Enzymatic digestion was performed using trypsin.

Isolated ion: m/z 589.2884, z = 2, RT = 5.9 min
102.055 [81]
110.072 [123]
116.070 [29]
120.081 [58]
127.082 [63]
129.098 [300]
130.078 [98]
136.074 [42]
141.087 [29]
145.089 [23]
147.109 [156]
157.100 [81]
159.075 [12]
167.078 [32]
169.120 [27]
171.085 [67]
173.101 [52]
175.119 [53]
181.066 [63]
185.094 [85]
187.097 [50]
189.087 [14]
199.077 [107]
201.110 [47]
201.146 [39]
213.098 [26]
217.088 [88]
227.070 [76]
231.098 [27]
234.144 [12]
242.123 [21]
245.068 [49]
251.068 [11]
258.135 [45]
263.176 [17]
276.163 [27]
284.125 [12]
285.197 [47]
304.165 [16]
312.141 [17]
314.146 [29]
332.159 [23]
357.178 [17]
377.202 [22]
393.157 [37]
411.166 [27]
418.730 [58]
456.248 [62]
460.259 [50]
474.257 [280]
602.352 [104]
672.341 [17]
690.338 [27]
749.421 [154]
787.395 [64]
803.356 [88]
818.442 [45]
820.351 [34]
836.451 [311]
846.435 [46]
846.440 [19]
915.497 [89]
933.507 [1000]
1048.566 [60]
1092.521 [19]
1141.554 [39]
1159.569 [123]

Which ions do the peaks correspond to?
  377.202 y3
  474.257 y4
  602.352 y5
  749.421 y6
  836.451 y7
  418.730 y7 2+
  933.507 y8
  456.248 y4-H2O
  818.442 y7-H2O
  915.497 y8-H2O
  227.070 b2-H2O
  102.055 a1
  185.094 int. PS
  231.098 int. TE
  332.159 int. PSF
  460.259 int. PSFK
  120.081 imm. F

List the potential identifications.
* EDPSFKPTEK | 99%

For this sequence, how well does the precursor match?
We calculate m/z 589.2904, so the error is -3.4 ppm.

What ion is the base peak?
Ion: y8. m/z: 933.507. Corresponds to the last 8 residues (PSFKPTEK), charge 1+.